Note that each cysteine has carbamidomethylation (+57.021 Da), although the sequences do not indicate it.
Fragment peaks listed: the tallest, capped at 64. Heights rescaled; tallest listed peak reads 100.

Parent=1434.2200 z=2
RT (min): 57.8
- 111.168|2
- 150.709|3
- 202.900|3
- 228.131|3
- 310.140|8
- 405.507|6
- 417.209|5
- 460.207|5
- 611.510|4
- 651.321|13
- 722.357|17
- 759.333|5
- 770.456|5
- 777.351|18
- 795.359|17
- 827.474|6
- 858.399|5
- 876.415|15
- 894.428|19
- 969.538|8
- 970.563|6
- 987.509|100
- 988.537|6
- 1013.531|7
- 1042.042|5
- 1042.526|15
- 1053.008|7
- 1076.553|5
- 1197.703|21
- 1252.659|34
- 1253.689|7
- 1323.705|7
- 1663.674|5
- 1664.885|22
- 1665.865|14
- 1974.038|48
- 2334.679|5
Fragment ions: 310.14 = int. PPD | 417.21 = b4-H2O | 651.32 = int. PPDPML | 770.46 = y8 | 777.35 = b8-H2O | 795.36 = b8 | 827.47 = y9 | 876.42 = b9-H2O | 894.43 = b9 | 987.51 = y21++ | 1013.53 = y11 | 1252.66 = y14 | 1323.71 = y15 | 1664.89 = y18 | 1974.04 = y21
Best hit: VTSFSGSEVPPDPMLAPAAGEGPGVDLAAK
Certainty: 90%
Competing matches: none
Modified residues: none
Calculated mass: 2866.4059 Da
Precursor error: +6.8 ppm
Backbone bonds with an ion: 8 of 29
Protein: Nicotinate phosphoribosyltransferase (NAPRT, Q6XQN6)

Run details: The sample was obtained from Homo sapiens. Method used for fragmentation: HCD.